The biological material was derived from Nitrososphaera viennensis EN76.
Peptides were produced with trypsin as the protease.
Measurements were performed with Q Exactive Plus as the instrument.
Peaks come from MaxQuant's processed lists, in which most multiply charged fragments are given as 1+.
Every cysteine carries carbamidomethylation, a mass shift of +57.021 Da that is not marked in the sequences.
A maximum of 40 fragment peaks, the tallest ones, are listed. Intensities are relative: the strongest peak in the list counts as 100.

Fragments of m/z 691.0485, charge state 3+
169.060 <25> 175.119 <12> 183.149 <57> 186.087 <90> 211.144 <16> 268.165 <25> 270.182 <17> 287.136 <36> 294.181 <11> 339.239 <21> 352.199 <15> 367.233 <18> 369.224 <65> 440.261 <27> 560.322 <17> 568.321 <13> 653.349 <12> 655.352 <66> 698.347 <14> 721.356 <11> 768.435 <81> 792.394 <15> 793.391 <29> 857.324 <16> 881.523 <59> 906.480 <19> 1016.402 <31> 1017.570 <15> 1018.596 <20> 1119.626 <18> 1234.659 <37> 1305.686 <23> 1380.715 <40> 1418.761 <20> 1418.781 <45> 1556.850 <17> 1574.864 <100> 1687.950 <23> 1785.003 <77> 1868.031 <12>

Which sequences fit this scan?
ANTPIGVLADTHLLSQAPPR (prob. 0.99)

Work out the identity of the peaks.
b2-17 (169.06), y1 (175.12), int PI-28 (183.15), b2 (186.09), int PI (211.14), int PIG (268.17), int IGV (270.18), b3 (287.14), y3-17 (352.20), int PIGV (367.23), y3 (369.22), y4 (440.26), y10^2+ (560.32), y5 (568.32), y6 (655.35), y7 (768.44), y8 (881.52), y10 (1119.63), y11 (1234.66), y12 (1305.69), y13 (1418.78), y15-18 (1556.85), y15 (1574.86), y16 (1687.95), y17 (1785.00), y18-18 (1868.03)